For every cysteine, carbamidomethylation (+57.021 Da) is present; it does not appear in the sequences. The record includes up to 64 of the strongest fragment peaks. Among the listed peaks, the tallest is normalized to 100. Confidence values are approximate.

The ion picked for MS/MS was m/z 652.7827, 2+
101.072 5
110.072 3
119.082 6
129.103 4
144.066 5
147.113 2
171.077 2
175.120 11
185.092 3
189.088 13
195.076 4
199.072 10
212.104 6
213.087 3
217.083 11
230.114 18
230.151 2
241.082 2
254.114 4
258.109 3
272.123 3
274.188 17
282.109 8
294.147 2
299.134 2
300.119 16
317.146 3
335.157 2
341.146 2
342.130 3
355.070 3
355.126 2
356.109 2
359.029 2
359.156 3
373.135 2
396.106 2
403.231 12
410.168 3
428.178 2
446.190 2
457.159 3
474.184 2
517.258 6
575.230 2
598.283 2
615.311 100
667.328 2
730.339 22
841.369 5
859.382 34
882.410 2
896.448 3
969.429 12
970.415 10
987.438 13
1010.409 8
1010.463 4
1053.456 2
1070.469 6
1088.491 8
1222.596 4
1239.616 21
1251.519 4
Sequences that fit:
#1 DTTQEDPDEVR: secure, 99%
Molecular formula: C51H81N15O25 | Calculated mass: 1303.5528 Da | Intensity explained: 75% | Protein: Succinate--CoA ligase [ADP-forming] subunit beta, mitochondrial (SMACR_00014, A0A8S8ZFW9) | Stretches of unproven order: D1-T2, P7-D8
Peak identities:
101.072 5 imm Q
110.072 3 none
119.082 6 none
129.103 4 none
144.066 5 none
147.113 2 none
171.077 2 none
175.120 11 y(1)
185.092 3 internal DP-CO
189.088 13 a(2)
195.076 4 none
199.072 10 b(2)-H2O
212.104 6 internal TQ-H2O
213.087 3 internal DP
217.083 11 b(2)
230.114 18 internal TQ
230.151 2 none
241.082 2 none
254.114 4 none
258.109 3 internal QE
272.123 3 none
274.188 17 y(2)
282.109 8 none
294.147 2 none
299.134 2 none
300.119 16 b(3)-H2O
317.146 3 none
335.157 2 none
341.146 2 internal TQE-H2O
342.130 3 internal EDP
355.070 3 none
355.126 2 internal QED-H2O
356.109 2 none
359.029 2 none
359.156 3 internal TQE
373.135 2 internal QED
396.106 2 none
403.231 12 y(3)
410.168 3 none
428.178 2 b(4)-H2O
446.190 2 b(4)
457.159 3 internal EDPD
474.184 2 internal TQED
517.258 6 none
575.230 2 b(5)
598.283 2 y(5)-NH3
615.311 100 y(5)
667.328 2 none
730.339 22 y(6)
841.369 5 y(7)-H2O
859.382 34 y(7)
882.410 2 none
896.448 3 none
969.429 12 y(8)-H2O
970.415 10 y(8)-NH3
987.438 13 y(8)
1010.409 8 none
1010.463 4 none
1053.456 2 none
1070.469 6 y(9)-H2O
1088.491 8 y(9)
1222.596 4 none
1239.616 21 none
1251.519 4 none

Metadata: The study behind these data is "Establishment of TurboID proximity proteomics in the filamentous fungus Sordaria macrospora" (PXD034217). This one is from Sordaria macrospora. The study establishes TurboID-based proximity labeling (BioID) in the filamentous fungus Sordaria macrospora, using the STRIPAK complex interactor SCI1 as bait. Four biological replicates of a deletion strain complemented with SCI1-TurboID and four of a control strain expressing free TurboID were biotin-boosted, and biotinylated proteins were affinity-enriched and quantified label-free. Sample details: material: mycelium; medium: Sordaria Westergaard's medium with 50 nM biotin and 40 mg/L arginine; time: 4 days growth; treatment: biotin boost 10 µM, 30 min; extract: biotin affinity purification (Strep-Tactin). The peptides result from digestion with trypsin. MS instrument: Q Exactive HF. These are deconvoluted peaks, so an ion of higher charge, the precursor included, can appear at its 1+ m/z.